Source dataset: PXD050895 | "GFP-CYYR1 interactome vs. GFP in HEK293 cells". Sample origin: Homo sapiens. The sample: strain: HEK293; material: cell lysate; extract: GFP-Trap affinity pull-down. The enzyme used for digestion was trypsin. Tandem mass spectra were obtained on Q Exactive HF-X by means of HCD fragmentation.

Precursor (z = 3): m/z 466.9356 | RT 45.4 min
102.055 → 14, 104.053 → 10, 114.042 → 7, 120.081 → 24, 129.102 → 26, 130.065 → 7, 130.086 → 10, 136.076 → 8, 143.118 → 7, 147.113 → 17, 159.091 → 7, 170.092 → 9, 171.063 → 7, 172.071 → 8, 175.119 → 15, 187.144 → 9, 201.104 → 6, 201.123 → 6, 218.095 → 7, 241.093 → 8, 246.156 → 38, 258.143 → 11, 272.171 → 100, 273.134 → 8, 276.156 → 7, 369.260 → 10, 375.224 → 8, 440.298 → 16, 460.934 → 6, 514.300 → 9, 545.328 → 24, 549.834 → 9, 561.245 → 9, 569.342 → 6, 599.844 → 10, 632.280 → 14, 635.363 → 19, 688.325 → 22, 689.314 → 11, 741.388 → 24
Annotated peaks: Imm-E 102.055, b2-NH3^2+ 120.081, y1-H2O 129.102, y1-NH3 130.086, y1 147.113, y2-H2O 258.143, y2 276.156, b3 369.260, y3 375.224, b4 440.298, prec-H2O^3+ 460.934, y5 545.328, b5 569.342, b7 741.388
Candidates, best first:
- RVIAEGDLGIVEK, 99%
Mods: none
Elemental formula: C61H107N17O20
Calculated mass: 1397.7878 Da
Bond coverage: 8 of 12
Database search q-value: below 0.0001
Source protein: 3'(2'),5'-bisphosphate nucleotidase 1 (BPNT1, O95861)
Location: 28-40
Species: Homo sapiens
Measured neutral mass: 1397.785 Da